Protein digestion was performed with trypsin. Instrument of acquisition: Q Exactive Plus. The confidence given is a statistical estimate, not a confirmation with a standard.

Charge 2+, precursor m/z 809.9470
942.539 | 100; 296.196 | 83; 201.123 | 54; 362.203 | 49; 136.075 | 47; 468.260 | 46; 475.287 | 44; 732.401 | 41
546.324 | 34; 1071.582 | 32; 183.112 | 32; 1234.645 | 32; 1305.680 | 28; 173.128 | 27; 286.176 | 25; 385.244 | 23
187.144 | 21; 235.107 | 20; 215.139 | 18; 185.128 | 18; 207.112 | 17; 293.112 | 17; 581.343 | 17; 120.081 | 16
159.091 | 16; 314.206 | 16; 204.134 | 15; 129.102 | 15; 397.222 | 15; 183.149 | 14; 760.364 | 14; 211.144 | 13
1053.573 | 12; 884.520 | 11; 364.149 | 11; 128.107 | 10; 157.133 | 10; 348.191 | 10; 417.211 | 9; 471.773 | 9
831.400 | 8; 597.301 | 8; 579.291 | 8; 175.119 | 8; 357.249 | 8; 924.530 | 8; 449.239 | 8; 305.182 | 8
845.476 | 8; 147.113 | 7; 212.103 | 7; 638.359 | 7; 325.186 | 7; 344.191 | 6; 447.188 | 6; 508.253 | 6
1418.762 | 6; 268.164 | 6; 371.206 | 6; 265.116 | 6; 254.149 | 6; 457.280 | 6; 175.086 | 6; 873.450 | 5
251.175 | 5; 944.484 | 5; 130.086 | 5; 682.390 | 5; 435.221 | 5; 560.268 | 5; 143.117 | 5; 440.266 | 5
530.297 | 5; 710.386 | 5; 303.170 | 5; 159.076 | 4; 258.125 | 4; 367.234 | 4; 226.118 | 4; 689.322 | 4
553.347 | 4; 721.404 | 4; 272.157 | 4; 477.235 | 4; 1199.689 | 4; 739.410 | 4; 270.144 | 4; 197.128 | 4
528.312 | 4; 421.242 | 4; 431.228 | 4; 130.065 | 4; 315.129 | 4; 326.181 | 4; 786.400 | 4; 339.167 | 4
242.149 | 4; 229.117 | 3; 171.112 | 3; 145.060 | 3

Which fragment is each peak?
y1 +K	147.113
y2 +G	204.134
y3 +T	305.182
y4 +G	362.203
y5 +I	475.287
y6 +A	546.324
y7 +W	732.401
y9 +PI	942.539
y9^2	471.773
y10 +E	1071.582
y11 +Y	1234.645
y12 +A	1305.680
y13 +I	1418.762
b2 +VT	201.123
b3 +I	314.206
b4 +A	385.244
y1-H2O	129.102
y1-NH3	130.086
y4-H2O	344.191
y5-H2O	457.280
y6-H2O	528.312
y9-H2O	924.530
y10-H2O	1053.573
b2-H2O	183.112
b3-H2O	296.196
b4-H2O	367.234
b5-H2O	530.297
a2	173.128
a4	357.249
int IG-CO	143.117
int IA-CO	157.133
int GT	159.076
int IG	171.112
int PI-CO	183.149
int IA	185.128
int TI-CO	187.144
int TI-H2O	197.128
int AY-CO	207.112
int PI	211.144
int TI	215.139
int AY	235.107
int AIG	242.149
int WA	258.125
int YE-CO	265.116
int TIA-H2O	268.164
int TIA	286.176
int YE	293.112
int IAY	348.191
int AYE	364.149
int IWA	371.206
int PIW	397.222
int TIAY	449.239
int PIWA	468.260
int IAYE	477.235
int PIWAI	581.343
Y immonium	136.075
W immonium	159.091

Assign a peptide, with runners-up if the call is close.
VTIAYEPIWAIGTGK (secure, 99%)

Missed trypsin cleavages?
Count: 0.

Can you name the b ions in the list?
b2, b3 and b4.

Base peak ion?
At m/z 942.539: y9, corresponding to the last 9 residues (PIWAIGTGK), charge 1+.